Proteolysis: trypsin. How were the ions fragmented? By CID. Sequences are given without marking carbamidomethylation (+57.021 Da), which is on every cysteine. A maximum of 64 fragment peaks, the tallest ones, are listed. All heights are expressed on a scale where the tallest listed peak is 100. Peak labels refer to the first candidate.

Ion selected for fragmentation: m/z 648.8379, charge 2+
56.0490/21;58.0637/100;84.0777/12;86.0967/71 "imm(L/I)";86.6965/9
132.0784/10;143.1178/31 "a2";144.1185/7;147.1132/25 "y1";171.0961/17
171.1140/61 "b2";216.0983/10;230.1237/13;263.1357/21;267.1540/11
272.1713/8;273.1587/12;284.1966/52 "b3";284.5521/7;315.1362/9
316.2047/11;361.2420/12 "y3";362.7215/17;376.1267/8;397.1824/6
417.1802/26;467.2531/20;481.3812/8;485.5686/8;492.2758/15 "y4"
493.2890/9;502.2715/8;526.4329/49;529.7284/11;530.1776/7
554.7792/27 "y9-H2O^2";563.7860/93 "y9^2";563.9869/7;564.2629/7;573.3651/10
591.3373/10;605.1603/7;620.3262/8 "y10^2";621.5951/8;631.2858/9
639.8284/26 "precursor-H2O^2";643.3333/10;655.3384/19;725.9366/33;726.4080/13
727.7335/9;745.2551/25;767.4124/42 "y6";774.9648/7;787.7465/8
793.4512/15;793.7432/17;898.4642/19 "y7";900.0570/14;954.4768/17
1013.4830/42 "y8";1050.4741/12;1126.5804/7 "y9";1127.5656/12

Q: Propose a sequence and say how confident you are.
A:
1) GILN[Deamidated]MFQMTIK (0.99)